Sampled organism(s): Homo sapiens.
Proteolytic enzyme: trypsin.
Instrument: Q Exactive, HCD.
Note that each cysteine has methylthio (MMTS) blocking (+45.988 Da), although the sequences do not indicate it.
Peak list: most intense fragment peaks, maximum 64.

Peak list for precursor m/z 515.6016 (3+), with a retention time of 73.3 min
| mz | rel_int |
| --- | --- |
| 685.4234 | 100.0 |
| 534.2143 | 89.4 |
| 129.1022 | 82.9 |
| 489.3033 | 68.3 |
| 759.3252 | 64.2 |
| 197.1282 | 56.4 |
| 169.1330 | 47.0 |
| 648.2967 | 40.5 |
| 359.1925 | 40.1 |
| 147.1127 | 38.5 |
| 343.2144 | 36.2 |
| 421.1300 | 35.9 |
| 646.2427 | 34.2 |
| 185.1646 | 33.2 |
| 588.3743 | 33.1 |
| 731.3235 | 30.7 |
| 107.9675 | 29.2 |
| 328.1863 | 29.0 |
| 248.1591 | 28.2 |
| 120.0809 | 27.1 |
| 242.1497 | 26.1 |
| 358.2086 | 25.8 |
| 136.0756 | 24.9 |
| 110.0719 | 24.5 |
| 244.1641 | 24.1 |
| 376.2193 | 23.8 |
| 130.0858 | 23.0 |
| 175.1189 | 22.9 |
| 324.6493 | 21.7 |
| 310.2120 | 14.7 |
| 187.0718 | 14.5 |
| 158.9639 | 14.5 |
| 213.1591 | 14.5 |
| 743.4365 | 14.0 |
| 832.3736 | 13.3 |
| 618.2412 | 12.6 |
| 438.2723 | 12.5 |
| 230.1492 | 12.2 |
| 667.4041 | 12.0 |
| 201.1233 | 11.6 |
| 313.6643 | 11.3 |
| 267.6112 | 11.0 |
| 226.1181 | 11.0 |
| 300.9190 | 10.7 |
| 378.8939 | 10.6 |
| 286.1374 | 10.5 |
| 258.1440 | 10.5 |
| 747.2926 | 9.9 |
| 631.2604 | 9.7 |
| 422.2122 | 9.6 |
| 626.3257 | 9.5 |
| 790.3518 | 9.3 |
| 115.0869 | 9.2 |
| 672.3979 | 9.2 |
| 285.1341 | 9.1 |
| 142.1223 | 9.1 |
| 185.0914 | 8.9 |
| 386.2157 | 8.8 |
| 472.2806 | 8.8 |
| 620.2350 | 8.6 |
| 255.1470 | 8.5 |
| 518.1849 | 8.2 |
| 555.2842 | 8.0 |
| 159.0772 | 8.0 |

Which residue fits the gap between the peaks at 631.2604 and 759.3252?
A difference of 128.0648 is observed; it matches glutamine (Q), residue mass 128.0586.

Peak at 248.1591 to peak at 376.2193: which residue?
A difference of 128.0602 is observed; it matches glutamine (Q), residue mass 128.0586.

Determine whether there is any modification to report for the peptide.
No, none.

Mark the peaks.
[(147.1127, "y1"), (248.1591, "y2"), (376.2193, "y3"), (489.3033, "y4"), (588.3743, "y5"), (685.4234, "y6"), (343.2144, "y6^2"), (534.2143, "b4"), (267.6112, "b4^2"), (631.2604, "b5"), (759.3252, "b6"), (129.1022, "y1-H2O"), (130.0858, "y1-NH3"), (230.1492, "y2-H2O"), (358.2086, "y3-H2O"), (359.1925, "y3-NH3"), (472.2806, "y4-NH3"), (667.4041, "y6-H2O"), (169.1330, "internal PV-CO"), (185.1646, "internal VL-CO"), (197.1282, "internal PV"), (213.1591, "internal VL"), (226.1181, "internal PQ"), (242.1497, "internal LQ"), (310.2120, "internal PVL"), (421.1300, "internal CRD"), (438.2723, "internal PVLQ"), (518.1849, "internal CRDP")]

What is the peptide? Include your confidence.
ICRDPQTPVLQTK
Reliability: 0.99

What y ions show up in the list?
y1, y2, y3, y4, y5 and y6.